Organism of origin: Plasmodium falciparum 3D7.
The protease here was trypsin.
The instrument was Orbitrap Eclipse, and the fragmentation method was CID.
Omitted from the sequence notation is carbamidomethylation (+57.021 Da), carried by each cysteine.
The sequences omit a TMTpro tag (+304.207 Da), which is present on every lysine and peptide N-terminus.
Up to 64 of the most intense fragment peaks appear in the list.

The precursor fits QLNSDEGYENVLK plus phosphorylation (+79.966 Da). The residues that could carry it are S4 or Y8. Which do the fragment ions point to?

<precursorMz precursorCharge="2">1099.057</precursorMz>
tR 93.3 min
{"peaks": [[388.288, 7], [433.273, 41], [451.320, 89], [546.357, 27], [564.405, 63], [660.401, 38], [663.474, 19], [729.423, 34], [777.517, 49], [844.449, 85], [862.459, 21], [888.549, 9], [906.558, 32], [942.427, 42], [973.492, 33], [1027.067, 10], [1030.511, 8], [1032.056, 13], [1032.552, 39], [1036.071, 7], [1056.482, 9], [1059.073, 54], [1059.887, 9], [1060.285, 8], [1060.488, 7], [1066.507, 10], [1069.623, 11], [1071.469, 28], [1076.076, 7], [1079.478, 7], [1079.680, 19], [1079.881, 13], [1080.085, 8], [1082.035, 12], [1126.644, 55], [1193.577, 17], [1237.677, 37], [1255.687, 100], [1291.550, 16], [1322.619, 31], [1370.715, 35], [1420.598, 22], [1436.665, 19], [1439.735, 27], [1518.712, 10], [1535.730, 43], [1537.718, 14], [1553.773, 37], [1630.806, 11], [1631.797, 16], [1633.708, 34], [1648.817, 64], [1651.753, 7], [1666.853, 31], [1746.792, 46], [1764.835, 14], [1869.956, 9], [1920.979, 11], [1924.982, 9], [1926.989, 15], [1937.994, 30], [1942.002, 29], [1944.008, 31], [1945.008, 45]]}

Modification site S4, peptide QLNS[Phospho]DEGYENVLK. Looking at b5+ at 942.427, y7+ at 1126.644 and y8+ at 1255.687, the match is with S4, not with Y8.

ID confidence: 99%
Assigned peaks: {"433.273": "b1+", "451.320": "y1+", "546.357": "b2+", "564.405": "y2+", "660.401": "b3+", "663.474": "y3+", "729.423": "b4-H3PO4+", "777.517": "y4+", "844.449": "b5-H3PO4+", "888.549": "y5-H2O+", "906.558": "y5+", "942.427": "b5+", "973.492": "b6-H3PO4+", "1030.511": "b7-H3PO4+", "1069.623": "y6+", "1071.469": "b6+", "1126.644": "y7+", "1193.577": "b8-H3PO4+", "1237.677": "y8-H2O+", "1255.687": "y8+", "1291.550": "b8+", "1322.619": "b9-H3PO4+", "1370.715": "y9+", "1420.598": "b9+", "1436.665": "b10-H3PO4+", "1439.735": "y10-H3PO4+", "1535.730": "b11-H3PO4+", "1537.718": "y10+", "1553.773": "y11-H3PO4+", "1633.708": "b11+", "1648.817": "b12-H3PO4+", "1651.753": "y11+", "1666.853": "y12-H3PO4+", "1746.792": "b12+", "1764.835": "y12+"}